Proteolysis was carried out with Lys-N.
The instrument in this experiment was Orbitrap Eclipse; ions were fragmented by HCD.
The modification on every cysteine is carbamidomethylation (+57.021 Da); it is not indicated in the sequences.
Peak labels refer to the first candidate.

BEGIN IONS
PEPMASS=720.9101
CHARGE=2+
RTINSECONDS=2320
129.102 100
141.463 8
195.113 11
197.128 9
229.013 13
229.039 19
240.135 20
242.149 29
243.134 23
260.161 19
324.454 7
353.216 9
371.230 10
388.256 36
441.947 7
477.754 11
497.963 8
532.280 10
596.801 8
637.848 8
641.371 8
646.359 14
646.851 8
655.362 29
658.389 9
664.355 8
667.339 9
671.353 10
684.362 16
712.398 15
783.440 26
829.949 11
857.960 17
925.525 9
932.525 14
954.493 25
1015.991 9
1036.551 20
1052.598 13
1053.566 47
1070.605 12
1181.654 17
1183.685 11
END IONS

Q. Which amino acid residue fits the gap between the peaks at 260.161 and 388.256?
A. The gap is 128.095, which matches lysine (K), residue mass 128.095.

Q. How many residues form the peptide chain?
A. 13 residues long.

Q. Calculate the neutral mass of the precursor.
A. It is 1439.806 Da, since (m/z − 1.00728) × 2 gives that value.

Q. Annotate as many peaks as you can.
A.
m/z 260.161: y(2)
m/z 388.256: y(3)
m/z 658.389: y(6)
m/z 1070.605: y(10)
m/z 1183.685: y(11)
m/z 371.230: b(3)
m/z 684.362: b(6)
m/z 783.440: b(7)
m/z 954.493: b(9)
m/z 477.754: b(9)++
m/z 1053.566: b(10)
m/z 1181.654: b(11)
m/z 655.362: b(12)++
m/z 242.149: y(2)-H2O
m/z 243.134: y(2)-NH3
m/z 641.371: y(6)-NH3
m/z 925.525: y(9)-NH3
m/z 240.135: b(2)-H2O
m/z 353.216: b(3)-H2O
m/z 667.339: b(6)-NH3
m/z 1036.551: b(10)-NH3
m/z 646.359: b(12)-H2O++
m/z 646.851: b(12)-NH3++
m/z 712.398: precursor-NH3++

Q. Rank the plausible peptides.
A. KEIQNAVNGVKQI
Confidence: very high, 99%
Other contenders: none

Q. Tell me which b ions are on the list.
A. b3, b6, b7, b9, b10, b11 and b12.

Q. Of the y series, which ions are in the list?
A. y2, y3, y6, y10 and y11.